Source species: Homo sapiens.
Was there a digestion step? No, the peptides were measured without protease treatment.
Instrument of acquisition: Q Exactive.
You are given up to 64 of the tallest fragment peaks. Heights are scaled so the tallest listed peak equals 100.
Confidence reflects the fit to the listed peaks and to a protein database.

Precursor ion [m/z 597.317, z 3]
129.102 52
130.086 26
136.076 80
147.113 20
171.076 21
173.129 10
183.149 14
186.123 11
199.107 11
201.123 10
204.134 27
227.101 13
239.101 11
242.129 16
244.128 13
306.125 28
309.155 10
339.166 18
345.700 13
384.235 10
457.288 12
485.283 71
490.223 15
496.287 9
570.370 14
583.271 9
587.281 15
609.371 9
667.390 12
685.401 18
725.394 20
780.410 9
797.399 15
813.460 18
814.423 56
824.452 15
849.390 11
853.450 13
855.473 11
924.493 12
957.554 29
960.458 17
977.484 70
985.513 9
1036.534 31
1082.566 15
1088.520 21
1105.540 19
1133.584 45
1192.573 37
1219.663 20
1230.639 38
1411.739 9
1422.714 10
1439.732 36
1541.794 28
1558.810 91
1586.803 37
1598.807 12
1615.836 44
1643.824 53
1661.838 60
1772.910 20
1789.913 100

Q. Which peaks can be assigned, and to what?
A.
147.113 → y1
204.134 → y2
814.423 → y7
977.484 → y8
1105.540 → y9
1192.573 → y10
384.235 → b3
485.283 → b4
685.401 → b6
813.460 → b7
1219.663 → b10
1439.732 → b12
1586.803 → b13
1643.824 → b14
129.102 → y1-H2O
130.086 → y1-NH3
186.123 → y2-H2O
797.399 → y7-NH3
960.458 → y8-NH3
1088.520 → y9-NH3
667.390 → b6-H2O
1422.714 → b12-NH3
457.288 → a4
1411.739 → a12
1558.810 → a13
1615.836 → a14
173.129 → internal LS-CO
201.123 → internal LS
136.076 → Y immonium

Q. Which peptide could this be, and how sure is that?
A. {"RLNTLSQYSRYGFGK": "firm"}

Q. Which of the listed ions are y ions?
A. y1, y2, y7, y8, y9 and y10.